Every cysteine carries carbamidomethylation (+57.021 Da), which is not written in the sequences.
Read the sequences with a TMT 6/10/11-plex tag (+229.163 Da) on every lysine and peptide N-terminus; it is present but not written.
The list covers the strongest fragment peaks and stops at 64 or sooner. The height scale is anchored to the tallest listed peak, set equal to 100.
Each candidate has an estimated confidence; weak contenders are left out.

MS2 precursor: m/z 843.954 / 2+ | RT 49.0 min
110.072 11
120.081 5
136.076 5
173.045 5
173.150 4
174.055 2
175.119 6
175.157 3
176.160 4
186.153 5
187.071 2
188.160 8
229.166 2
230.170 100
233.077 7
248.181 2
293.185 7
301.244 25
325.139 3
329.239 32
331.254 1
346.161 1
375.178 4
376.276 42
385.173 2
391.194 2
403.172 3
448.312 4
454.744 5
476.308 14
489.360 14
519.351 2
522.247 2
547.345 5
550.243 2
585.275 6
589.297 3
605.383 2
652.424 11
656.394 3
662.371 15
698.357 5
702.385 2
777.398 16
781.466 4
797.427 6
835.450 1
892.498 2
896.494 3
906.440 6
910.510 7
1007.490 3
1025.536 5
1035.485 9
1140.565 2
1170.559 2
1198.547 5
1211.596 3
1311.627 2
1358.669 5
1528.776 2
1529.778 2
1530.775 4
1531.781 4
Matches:
- VFADDEEYIK	75%
Assigned peaks:
110.072 11 <unassigned>
120.081 5 <imm F>
136.076 5 <imm Y>
173.045 5 <unassigned>
173.150 4 <unassigned>
174.055 2 <unassigned>
175.119 6 <unassigned>
175.157 3 <unassigned>
176.160 4 <unassigned>
186.153 5 <unassigned>
187.071 2 <internal AD>
188.160 8 <unassigned>
229.166 2 <unassigned>
230.170 100 <intact tag>
233.077 7 <unassigned>
248.181 2 <unassigned>
293.185 7 <unassigned>
301.244 25 <a1>
325.139 3 <unassigned>
329.239 32 <b1>
331.254 1 <unassigned>
346.161 1 <unassigned>
375.178 4 <unassigned>
376.276 42 <y1>
385.173 2 <unassigned>
391.194 2 <unassigned>
403.172 3 <unassigned>
448.312 4 <a2>
454.744 5 <unassigned>
476.308 14 <b2>
489.360 14 <y2>
519.351 2 <a3>
522.247 2 <unassigned>
547.345 5 <b3>
550.243 2 <unassigned>
585.275 6 <unassigned>
589.297 3 <unassigned>
605.383 2 <unassigned>
652.424 11 <y3>
656.394 3 <unassigned>
662.371 15 <b4>
698.357 5 <unassigned>
702.385 2 <unassigned>
777.398 16 <b5>
781.466 4 <y4>
797.427 6 <unassigned>
835.450 1 <unassigned>
892.498 2 <y5-H2O>
896.494 3 <unassigned>
906.440 6 <b6>
910.510 7 <y5>
1007.490 3 <a7>
1025.536 5 <y6>
1035.485 9 <b7>
1140.565 2 <y7>
1170.559 2 <a8>
1198.547 5 <b8>
1211.596 3 <y8>
1311.627 2 <b9>
1358.669 5 <y9>
1528.776 2 <unassigned>
1529.778 2 <unassigned>
1530.775 4 <unassigned>
1531.781 4 <unassigned>

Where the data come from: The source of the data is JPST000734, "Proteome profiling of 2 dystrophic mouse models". The sample comes from Mus musculus. Experimental condition: strain: C57BL/6 background; material: tibialis anterior muscle; health: mixed: healthy and Duchenne muscular dystrophy models; time: 16 weeks of age; multiplexed genotypes: wild type, mdx, mdx52 (3 mice each); fraction: IEF fraction 31. Protease for the digest: trypsin. Instrument used: Q Exactive. Fragmentation used: HCD.